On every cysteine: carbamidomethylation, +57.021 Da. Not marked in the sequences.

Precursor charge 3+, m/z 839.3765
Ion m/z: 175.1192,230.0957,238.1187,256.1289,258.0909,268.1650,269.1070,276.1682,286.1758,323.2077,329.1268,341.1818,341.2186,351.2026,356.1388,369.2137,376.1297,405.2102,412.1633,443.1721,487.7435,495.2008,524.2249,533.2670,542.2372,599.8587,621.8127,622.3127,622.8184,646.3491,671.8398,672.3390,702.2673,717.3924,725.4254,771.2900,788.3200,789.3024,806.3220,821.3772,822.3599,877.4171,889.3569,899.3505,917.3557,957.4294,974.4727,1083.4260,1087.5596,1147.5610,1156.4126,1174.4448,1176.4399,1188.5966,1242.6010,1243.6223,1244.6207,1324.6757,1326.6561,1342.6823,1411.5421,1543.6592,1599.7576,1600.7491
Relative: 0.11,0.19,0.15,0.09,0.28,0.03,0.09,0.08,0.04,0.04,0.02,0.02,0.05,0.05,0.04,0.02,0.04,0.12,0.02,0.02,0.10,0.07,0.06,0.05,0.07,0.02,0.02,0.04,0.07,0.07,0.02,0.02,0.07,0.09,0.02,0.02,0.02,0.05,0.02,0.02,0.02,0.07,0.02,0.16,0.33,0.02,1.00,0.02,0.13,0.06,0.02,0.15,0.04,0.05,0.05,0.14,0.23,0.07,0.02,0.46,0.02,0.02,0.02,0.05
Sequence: MHSSVCSQPCPGTLPCALQETR, high
Modified residues: only the fixed ones
Elemental formula: C101H166N32O35S4
Calculated monoisotopic mass: 2515.1076 Da
Precursor error: +0.0 ppm
Share of listed intensity explained: 79%
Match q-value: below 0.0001
Source protein: Actin-binding LIM protein 2 (Ablim2, E9Q4K0)
Measured neutral mass: 2515.108 Da
What each peak is: y1+ = 175.1192; internal PC-CO = 230.0957; internal PGT-H2O = 238.1187; internal PGT = 256.1289; internal PC = 258.0909; b2+ = 269.1070; y2+ = 276.1682; internal PCA = 329.1268; b3+ = 356.1388; internal PGTL = 369.2137; internal CSQ = 376.1297; y3+ = 405.2102; internal PCPG = 412.1633; b4+ = 443.1721; y8++ = 487.7435; b5-H2O+ = 524.2249; y4+ = 533.2670; b5+ = 542.2372; y5+ = 646.3491; y12++ = 671.8398; y12++ 13C = 672.3390; b6+ = 702.2673; y6+ = 717.3924; b7-H2O+ = 771.2900; b7+ = 789.3024; y7+ = 877.4171; b8-H2O+ = 899.3505; b8+ = 917.3557; y8-NH3+ = 957.4294; y8+ = 974.4727; y9+ = 1087.5596; b10-H2O+ = 1156.4126; b10+ = 1174.4448; y10+ = 1188.5966; y12-H2O+ = 1324.6757; y12+ = 1342.6823; b13-H2O+ = 1411.5421; y14+ = 1599.7576

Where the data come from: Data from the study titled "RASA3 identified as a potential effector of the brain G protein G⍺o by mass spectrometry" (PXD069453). Taxon: Mus musculus. Recorded for this sample: material: whole brain lysate immunoprecipitate; treatment: anti-Gαo IP, GDP; dose: 100 µM nucleotide; extract: gel plug in-gel tryptic digest. Peptides were produced with trypsin as the protease. The measurements were made on Q Exactive Plus.